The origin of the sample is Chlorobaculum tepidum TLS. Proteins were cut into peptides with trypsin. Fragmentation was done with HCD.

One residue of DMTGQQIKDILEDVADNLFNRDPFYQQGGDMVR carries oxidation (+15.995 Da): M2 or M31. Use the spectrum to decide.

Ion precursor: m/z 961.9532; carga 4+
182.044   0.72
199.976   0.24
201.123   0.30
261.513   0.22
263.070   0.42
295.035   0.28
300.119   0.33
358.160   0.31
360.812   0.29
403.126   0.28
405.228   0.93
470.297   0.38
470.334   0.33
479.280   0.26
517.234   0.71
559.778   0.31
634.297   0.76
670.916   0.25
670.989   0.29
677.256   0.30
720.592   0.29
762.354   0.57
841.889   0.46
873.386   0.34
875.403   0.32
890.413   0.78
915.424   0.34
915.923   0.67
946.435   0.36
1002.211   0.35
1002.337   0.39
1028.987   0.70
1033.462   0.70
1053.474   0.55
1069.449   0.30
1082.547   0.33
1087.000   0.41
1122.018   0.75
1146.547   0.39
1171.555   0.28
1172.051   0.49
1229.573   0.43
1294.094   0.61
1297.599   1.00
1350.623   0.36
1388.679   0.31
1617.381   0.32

Agreement with y(3) at 405.228, y(8) at 890.413 and y(11) at 1297.599 is found for M2 but not for M31. DM[Oxidation]TGQQIKDILEDVADNLFNRDPFYQQGGDMVR, modified at M2.

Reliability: 99%
Assigned peaks: 263.070 [b(2)] | 300.119 [b(3)-CH4SO] | 358.160 [int(LED)] | 403.126 [b(4)-H2O] | 405.228 [y(3)] | 470.297 [int(IKDI)] | 517.234 [b(9)^2] | 634.297 [y(6)] | 677.256 [b(6)] | 762.354 [y(7)] | 841.889 [y(14)^2] | 873.386 [y(8)-NH3] | 890.413 [y(8)] | 915.424 [y(15)^2] | 915.923 [y(15)^2 M+1] | 1028.987 [y(17)^2] | 1033.462 [b(9)] | 1053.474 [y(9)] | 1082.547 [b(10)-CH4SO] | 1122.018 [y(19)^2] | 1146.547 [b(10)] | 1171.555 [y(20)^2] | 1172.051 [y(20)^2 M+1] | 1297.599 [y(11)] | 1388.679 [b(12)]